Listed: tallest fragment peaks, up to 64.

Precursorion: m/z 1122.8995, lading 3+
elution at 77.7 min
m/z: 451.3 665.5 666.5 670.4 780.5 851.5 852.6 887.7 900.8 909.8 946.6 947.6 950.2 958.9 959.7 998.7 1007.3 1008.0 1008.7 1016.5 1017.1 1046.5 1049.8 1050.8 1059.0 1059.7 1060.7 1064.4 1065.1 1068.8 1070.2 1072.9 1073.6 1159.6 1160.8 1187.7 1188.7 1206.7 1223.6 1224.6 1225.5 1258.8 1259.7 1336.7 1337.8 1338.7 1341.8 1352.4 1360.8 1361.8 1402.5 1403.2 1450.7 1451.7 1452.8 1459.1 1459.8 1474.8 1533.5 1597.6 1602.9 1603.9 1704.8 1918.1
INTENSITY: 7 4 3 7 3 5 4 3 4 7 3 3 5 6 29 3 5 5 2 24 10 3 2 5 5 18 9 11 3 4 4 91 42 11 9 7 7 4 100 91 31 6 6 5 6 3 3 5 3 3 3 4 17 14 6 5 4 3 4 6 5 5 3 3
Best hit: (itraq8)-HLDYLIQATNETNVNIPQM(ox)ADTLFER (confidence 99%)
Modifications: an iTRAQ 8-plex tag on the N-terminus and oxidation on M19 | Chemical formula: C140[13C]7H232N39[15N]O48S | Error: -3.0 ppm | Share of listed intensity explained: 60% | Bond coverage: 12 of 25 | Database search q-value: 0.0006 | From protein: Clathrin coat assembly protein AP180 (Snap91, Q05140) | Residues: 41-66 | Precursor neutral mass: 3365.677 Da | Residues the ladder does not order: H1-D3, Y4-L5, A8-E11, T12-V14, P17-M19, T22-L23, F24-R26
Annotated peaks: 451.3 (y3) | 665.5 (y5) | 670.4 (b3) | 780.5 (y6) | 851.5 (y7) | 946.6 (b5) | 958.9 (b14++) | 1016.5 (b15++) | 1059.7 (b6) | 1060.7 (b6 isotope) | 1072.9 (b16++) | 1187.7 (b7) | 1188.7 (b7 isotope) | 1223.6 (y10) | 1224.6 (y10 isotope) | 1336.7 (y11) | 1341.8 (b9-H2O) | 1450.7 (y12) | 1451.7 (y12 isotope) | 1602.9 (b11) | 1603.9 (b11 isotope)

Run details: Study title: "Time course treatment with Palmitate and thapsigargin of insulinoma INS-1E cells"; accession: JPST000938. The sample was sourced from Rattus rattus. The digest was prepared with trypsin. Fragmentation by CID; spectra measured on LTQ Orbitrap Velos. Fragment m/z values are accurate only to about 0.5.